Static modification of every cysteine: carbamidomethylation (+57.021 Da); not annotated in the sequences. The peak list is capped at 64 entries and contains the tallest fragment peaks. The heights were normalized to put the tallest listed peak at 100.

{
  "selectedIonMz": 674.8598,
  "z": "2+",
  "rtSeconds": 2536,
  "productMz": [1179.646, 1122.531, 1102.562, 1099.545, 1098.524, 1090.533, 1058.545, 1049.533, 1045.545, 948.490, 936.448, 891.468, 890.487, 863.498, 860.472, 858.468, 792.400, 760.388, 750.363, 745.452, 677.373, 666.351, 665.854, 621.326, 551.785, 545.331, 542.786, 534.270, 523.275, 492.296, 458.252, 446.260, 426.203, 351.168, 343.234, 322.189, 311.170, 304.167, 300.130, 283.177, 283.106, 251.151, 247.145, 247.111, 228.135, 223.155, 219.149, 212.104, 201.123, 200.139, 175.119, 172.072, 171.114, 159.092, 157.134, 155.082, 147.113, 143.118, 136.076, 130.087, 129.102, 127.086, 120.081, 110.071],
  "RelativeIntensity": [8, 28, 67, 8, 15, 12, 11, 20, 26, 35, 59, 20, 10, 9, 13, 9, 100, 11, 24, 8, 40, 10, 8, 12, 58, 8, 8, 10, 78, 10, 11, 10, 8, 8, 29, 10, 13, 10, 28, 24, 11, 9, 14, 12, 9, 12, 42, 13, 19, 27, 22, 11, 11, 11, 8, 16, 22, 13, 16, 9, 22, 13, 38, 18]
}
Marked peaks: y1 175.119, y2 322.189, y4 492.296, y6 677.373, y7 792.400, y8 891.468, y9 948.490, y10 1045.545, y10^2 523.275, y11 1102.562, y11^2 551.785, b2 247.145, b3 304.167, y11-H2O^2 542.786, a2 219.149, precursor-H2O^2 665.854, internal-GP-CO 127.086, internal-AV-CO 143.118, internal-GP 155.082, internal-AV 171.114, internal-GPG 212.104, internal-GPGV 311.170, immonium F 120.081, precursor-H2O^2 13C 666.351
Possible identities:
  VFGPGVDGQAVFR	90%
PTMs: none | Elemental formula: C62H93N17O17 | Mass error: +8.5 ppm | Bonds covered: 9 of 12 | Order taken from the database: V1-F2, G8-Q9, A10-V11
Further peaks fit a co-eluting peptide: GNQLWEYDPVK (2+, m/z 674.83): y1 147.113, b2 172.072, b3 300.130, y3 343.234, y5 621.326, y6 750.363, y7 936.448, y8 1049.533

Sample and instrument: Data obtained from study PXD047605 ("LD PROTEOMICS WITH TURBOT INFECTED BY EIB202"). This sample is of Scophthalmus maximus origin. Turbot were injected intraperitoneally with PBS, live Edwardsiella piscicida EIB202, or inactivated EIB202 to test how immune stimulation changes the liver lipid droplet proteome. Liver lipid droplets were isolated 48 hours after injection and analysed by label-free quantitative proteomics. Experimental condition: material: liver lipid droplets; time: 48 hours post-injection; treatment: PBS injection (control). The proteins underwent trypsin digestion. For these measurements the instrument was Q Exactive HF and fragmentation was done by HCD.